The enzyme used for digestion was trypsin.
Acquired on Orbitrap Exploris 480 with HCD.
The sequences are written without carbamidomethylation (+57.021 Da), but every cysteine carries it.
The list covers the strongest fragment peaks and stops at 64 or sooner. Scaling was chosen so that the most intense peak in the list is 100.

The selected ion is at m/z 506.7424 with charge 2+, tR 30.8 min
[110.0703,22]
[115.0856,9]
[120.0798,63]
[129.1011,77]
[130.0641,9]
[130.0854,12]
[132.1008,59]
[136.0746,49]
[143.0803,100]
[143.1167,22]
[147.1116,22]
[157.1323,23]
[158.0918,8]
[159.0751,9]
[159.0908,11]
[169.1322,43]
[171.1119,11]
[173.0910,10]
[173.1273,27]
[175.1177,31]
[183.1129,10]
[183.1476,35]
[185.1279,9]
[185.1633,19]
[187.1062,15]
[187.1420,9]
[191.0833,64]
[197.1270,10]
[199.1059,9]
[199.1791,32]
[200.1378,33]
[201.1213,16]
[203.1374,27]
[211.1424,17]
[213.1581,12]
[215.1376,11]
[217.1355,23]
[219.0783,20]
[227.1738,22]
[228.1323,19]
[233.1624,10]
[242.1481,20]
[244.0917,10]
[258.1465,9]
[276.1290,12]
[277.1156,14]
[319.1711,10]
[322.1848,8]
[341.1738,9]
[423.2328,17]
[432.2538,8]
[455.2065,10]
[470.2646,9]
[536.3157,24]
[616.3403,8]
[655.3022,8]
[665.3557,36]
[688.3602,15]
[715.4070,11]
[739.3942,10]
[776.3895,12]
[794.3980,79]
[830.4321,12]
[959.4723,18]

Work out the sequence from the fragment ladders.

The 2+ precursor ion, m/z 506.7424, has neutral mass 1011.470 Da.

Start at 19.018 (water plus a proton) and follow the y series from the C-terminus:
y1 175.1177: +156.0999 = R
y2 322.1848: +147.0671 = F
y3 423.2328: +101.0480 = T
y4 536.3157: +113.0829 = L/I
y5 665.3557: +129.0400 = E
y6 794.3980: +129.0423 = E
From the final y ion to the full peptide (MH+): 218.08 = possibly A + M(+15.99), or M + S (order not shown)

Partial sequence: {218.08}EELTFR. Any L could be I.

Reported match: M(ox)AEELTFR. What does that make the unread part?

Gap 218.08 -> M(ox)A (218.073)
Its calculated mass is 1011.470 Da, and the precursor gives 1011.470.

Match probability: 99%
Ions assigned: 120.08 [immonium F], 158.09 [y1-NH3], 175.12 [y1], 191.08 [a2], 219.08 [b2], 322.18 [y2], 423.23 [y3], 536.32 [y4], 665.36 [y5], 776.39 [y6-H2O], 794.40 [y6]